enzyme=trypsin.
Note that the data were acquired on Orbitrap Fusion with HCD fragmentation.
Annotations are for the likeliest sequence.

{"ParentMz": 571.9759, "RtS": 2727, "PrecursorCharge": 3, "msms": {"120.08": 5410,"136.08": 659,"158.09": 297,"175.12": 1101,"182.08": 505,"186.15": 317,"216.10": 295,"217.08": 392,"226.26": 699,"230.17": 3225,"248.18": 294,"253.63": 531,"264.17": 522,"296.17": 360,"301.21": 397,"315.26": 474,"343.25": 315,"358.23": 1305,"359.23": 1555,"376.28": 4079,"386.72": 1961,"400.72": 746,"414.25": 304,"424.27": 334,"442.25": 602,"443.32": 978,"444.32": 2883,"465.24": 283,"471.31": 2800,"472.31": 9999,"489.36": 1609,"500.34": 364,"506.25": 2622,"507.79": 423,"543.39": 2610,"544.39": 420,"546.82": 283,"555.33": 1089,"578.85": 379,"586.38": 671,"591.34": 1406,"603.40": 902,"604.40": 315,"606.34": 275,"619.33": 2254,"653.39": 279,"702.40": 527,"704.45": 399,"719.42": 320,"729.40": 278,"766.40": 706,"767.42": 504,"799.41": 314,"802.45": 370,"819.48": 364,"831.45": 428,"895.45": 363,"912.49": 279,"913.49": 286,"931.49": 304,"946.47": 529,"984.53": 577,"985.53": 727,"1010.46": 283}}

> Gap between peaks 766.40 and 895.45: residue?
gap=129.05; residue=glutamate (E); residue mass=129.04

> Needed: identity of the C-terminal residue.
Lysine, symbol K.

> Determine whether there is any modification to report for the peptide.
Yes. On the peptide: a TMT 6/10/11-plex tag on the N-terminus, oxidation on M2 and a TMT 6/10/11-plex tag on K10.

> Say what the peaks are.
{"376.28": "y1 +K[+229.1629]", "489.36": "y2 +L", "603.40": "y3 +N", "704.45": "y4 +T", "819.48": "y5 +D", "506.25": "b2 +[+229.1629]-EM[+15.9949]", "619.33": "b3 +I", "766.40": "b4 +F", "895.45": "b5 +E", "1010.46": "b6 +D", "586.38": "y3-NH3", "802.45": "y5-NH3", "931.49": "y6-NH3", "442.25": "b2-CH4SO", "555.33": "b3-CH4SO", "702.40": "b4-CH4SO", "831.45": "b5-CH4SO", "946.47": "b6-CH4SO", "591.34": "a3", "120.08": "immonium F", "230.17": "whole tag"}

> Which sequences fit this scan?
[+229.1629]-EM[+15.9949]IFEDTNLK[+229.1629], very high, 99%

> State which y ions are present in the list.
y1, y2, y3, y4 and y5.